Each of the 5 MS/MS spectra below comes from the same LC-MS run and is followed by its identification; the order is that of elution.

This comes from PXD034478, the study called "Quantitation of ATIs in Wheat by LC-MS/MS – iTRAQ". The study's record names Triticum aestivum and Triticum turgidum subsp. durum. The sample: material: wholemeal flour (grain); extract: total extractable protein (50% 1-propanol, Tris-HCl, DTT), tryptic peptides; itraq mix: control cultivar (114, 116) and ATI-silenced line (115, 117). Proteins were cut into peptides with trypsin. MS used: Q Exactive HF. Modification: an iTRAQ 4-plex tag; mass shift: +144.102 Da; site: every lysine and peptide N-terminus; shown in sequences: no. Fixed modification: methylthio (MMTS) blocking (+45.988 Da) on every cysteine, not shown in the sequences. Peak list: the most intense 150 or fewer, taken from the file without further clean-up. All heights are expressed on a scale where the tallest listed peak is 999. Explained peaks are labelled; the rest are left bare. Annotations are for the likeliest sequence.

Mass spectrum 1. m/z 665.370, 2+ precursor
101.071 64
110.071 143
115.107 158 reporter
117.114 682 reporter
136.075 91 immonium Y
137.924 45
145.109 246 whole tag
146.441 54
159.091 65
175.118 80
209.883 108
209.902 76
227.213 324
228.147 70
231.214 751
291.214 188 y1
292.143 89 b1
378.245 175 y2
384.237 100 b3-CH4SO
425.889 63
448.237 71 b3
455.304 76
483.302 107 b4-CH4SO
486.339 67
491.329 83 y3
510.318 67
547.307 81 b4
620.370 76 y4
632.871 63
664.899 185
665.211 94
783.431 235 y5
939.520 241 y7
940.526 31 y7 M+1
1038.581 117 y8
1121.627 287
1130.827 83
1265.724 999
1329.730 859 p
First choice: M(+15.99)VGVYELSK (0.99)
Chemical formula: C54[13C]6H100N12[15N]2O17S

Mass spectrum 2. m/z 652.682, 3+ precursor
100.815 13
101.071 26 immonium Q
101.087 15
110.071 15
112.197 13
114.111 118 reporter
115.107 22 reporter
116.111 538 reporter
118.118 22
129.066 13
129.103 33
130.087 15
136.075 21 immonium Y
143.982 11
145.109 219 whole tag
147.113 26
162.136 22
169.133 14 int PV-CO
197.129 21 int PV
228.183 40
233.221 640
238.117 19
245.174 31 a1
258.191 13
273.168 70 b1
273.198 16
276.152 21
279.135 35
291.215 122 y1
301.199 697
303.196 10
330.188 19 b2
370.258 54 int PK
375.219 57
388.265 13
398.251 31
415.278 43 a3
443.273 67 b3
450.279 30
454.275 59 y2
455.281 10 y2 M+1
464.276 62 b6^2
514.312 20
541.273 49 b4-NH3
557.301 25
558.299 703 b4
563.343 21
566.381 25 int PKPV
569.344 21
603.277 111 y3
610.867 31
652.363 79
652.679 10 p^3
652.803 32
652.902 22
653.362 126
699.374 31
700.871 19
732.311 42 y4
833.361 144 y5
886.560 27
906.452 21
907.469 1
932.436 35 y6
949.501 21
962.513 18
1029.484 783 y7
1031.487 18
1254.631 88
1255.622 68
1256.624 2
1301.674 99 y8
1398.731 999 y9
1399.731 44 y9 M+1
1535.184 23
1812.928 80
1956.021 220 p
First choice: QGLDPKPVTECYK (0.99)
Chemical formula: C78[13C]9H142N19[15N]3O24S2

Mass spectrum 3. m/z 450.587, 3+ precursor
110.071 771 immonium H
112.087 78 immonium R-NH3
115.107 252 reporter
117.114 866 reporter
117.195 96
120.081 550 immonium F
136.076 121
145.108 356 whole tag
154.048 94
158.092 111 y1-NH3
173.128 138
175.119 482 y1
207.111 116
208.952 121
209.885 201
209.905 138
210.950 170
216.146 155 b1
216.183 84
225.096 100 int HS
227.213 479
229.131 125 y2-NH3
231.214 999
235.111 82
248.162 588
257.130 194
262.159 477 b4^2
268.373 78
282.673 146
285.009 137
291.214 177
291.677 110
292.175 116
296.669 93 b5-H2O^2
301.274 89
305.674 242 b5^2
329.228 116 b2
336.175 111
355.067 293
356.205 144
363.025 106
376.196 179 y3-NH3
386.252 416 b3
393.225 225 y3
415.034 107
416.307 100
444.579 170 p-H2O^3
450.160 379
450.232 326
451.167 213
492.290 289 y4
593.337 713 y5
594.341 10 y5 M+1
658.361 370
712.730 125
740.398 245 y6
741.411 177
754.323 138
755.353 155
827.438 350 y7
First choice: ALGHSFTVFAR (0.99)
Chemical formula: C60[13C]3H96N17[15N]O15

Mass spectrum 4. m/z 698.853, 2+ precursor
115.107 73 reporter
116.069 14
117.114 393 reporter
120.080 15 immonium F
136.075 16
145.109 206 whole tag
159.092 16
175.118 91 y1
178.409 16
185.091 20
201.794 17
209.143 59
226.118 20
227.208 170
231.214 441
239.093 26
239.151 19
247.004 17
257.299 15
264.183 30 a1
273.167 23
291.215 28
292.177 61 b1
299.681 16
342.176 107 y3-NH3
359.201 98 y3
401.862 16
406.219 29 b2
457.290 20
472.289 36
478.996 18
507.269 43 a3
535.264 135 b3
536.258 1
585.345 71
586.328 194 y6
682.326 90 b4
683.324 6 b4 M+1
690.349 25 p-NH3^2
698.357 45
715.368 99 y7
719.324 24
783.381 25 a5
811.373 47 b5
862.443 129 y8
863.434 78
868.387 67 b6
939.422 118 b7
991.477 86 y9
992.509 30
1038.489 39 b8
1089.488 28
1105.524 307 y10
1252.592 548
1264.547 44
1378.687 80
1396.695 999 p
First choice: FNEFEGAVPSR (0.99)
Chemical formula: C60[13C]3H93N16[15N]O19

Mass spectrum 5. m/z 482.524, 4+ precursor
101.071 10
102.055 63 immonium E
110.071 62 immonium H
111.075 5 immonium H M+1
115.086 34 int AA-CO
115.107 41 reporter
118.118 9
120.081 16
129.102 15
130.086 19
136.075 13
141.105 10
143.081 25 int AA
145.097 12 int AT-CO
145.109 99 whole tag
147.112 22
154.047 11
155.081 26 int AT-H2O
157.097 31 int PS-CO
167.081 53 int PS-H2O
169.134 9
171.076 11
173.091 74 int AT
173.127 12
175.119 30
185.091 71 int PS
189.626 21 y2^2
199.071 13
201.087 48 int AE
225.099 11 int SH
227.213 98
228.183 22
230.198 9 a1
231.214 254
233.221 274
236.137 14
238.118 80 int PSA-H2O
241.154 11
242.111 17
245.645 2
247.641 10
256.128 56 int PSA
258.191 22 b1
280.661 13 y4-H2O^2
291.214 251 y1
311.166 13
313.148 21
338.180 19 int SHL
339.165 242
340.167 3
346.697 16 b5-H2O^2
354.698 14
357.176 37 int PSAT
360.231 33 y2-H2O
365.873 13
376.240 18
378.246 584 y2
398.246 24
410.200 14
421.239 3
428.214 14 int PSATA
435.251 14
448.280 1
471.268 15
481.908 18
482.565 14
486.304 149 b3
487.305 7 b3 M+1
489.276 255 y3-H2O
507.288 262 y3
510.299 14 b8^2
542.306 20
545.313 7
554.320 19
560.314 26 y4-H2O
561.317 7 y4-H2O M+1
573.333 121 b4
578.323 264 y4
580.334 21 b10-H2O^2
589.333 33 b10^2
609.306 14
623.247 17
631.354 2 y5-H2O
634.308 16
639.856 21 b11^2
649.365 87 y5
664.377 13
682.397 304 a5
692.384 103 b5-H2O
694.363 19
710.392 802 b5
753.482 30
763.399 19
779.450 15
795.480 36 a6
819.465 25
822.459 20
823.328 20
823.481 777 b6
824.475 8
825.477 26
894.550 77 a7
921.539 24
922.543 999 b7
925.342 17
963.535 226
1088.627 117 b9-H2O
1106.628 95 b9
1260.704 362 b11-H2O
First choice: LLDSHLVPSATAAESK (0.99)
Chemical formula: C79[13C]6H143N21[15N]2O27